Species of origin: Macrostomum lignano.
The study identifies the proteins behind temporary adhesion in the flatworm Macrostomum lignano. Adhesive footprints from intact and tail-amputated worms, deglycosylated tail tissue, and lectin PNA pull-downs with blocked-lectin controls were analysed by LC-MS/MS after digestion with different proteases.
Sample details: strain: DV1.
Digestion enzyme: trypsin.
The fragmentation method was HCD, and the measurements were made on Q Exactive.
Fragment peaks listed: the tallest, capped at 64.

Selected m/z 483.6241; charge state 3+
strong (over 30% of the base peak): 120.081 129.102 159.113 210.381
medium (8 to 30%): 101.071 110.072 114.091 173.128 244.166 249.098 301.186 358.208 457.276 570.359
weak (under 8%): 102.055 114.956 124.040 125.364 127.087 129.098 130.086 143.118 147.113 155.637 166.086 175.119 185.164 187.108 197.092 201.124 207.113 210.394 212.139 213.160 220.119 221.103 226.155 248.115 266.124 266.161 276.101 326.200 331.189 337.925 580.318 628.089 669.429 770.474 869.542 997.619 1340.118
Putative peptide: SVQHKVTVLVGGPK - almost certain
Modified residues: none | Molecular formula: C65H113N19O18 | Calculated mass: 1447.8511 Da | Share of listed intensity explained: 61% | Bond coverage: 10 of 13 | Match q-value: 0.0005 | Neutral mass: 1447.850 Da
Peak identities:
101.07  Q immonium
110.07  H immonium
129.10  y1-H2O
130.09  y1-NH3
147.11  y1
159.11  a2
173.13  internal VT-CO
185.16  internal VL-CO
187.11  b2
201.12  internal VT
213.16  internal VL
226.16  y2-H2O
244.17  y2
266.12  internal QH
266.16  internal HK
301.19  y3
331.19  b6-H2O++
358.21  y4
457.28  y5
570.36  y6
580.32  b5
669.43  y7
770.47  y8
869.54  y9